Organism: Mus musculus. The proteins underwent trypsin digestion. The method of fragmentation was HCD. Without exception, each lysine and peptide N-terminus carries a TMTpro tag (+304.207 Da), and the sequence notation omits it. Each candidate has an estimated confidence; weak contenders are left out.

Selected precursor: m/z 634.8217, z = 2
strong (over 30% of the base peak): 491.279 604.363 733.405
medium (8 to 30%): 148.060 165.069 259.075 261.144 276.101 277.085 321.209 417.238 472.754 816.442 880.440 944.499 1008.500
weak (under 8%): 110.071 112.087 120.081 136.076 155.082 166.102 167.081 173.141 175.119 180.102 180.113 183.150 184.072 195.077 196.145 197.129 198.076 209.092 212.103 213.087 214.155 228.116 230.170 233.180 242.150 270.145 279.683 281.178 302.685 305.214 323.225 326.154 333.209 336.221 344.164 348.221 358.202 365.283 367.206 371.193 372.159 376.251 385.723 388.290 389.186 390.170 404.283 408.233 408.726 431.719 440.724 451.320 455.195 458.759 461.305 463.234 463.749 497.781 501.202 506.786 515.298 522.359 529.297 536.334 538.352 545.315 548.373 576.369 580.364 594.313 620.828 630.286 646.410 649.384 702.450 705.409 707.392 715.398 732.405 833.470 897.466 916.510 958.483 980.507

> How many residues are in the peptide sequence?
8 residues long.

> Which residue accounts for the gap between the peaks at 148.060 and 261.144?
For a gap of 113.084, the match is leucine or isoleucine (L/I), with residue mass 113.084.

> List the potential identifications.
1. ADLEM[+15.9949]QIE (confidence 99%)

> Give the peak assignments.
mz,ion
733.405,b4
604.363,b3
491.279,b2
880.440,b5
276.101,M[+15.9949]Q internal
277.085,EM[+15.9949] internal
816.442,b5-CH4SO
1008.500,b6
261.144,y2
259.075,EM[+15.9949]-H2O internal
148.060,y1
944.499,b6-CH4SO
376.251,b1
705.409,a4
305.214,cleaved tag
576.369,a3
371.193,y3-H2O
214.155,QI-CO internal
715.398,b4-H2O
389.186,M[+15.9949]QI internal
980.507,a6
390.170,LEM[+15.9949] internal
242.150,QI internal
372.159,LEM[+15.9949]-H2O internal

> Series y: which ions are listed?
y1 and y2.